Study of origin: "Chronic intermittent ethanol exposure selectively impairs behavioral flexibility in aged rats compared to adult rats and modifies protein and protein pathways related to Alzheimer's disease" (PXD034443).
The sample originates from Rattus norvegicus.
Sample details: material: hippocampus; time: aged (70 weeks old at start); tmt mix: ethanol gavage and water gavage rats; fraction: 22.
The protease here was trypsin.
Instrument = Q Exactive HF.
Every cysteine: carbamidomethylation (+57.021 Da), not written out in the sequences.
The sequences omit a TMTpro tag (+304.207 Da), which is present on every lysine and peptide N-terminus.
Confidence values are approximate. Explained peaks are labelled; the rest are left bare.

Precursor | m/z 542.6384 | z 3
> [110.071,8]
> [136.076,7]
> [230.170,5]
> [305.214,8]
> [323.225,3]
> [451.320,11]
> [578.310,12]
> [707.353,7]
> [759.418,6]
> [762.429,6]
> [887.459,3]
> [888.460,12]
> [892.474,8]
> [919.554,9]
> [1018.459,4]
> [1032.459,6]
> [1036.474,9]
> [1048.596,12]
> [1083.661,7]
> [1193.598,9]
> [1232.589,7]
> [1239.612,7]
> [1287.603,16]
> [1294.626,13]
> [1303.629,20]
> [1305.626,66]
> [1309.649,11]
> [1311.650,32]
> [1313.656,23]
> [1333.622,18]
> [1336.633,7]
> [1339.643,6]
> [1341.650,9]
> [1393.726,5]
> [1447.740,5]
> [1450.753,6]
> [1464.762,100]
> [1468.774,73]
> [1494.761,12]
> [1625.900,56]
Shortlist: unknown
Precursor neutral mass: 1624.893 Da